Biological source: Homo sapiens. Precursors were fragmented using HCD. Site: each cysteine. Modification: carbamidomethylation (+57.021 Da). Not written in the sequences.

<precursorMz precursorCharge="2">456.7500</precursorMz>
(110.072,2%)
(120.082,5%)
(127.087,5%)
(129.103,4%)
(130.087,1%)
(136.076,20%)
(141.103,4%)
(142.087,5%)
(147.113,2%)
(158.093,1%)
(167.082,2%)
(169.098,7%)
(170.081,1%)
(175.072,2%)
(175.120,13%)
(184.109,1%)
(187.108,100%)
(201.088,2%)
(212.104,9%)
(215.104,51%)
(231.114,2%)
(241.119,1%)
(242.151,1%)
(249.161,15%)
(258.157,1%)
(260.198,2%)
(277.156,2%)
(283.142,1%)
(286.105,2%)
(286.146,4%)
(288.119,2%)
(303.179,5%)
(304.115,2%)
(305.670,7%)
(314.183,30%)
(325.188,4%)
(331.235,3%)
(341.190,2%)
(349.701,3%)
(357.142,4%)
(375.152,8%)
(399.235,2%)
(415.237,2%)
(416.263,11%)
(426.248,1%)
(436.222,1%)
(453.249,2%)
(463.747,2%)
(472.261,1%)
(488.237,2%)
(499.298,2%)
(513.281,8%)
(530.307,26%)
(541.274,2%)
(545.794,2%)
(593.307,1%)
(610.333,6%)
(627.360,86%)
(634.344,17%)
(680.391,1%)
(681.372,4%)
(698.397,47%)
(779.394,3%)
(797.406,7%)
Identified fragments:
175.120 y1
303.179 y2
416.263 y3
530.307 y4
627.360 y5
314.183 y5(2+)
698.397 y6
349.701 y6(2+)
399.235 y7(2+)
215.104 b2
158.093 y1-NH3
513.281 y4-NH3
610.333 y5-NH3
305.670 y5-NH3(2+)
681.372 y6-NH3
341.190 y6-NH3(2+)
187.108 a2
141.103 int AP-CO
169.098 int AP
184.109 int PN-CO
212.104 int PN
242.151 int LQ
283.142 int APN
325.188 int PNL
453.249 int PNLQ
Plausible peptides:
#1 DVAPNLQR | 99%
Modified residues: none | Elemental formula: C38H65N13O13 | Calculated monoisotopic mass: 911.4825 Da | Protein match: Neuropeptide B (NPB, Q8NG41) | Protein positions: 89-96 | Observed mass: 911.485 Da | Stretches of unproven order: none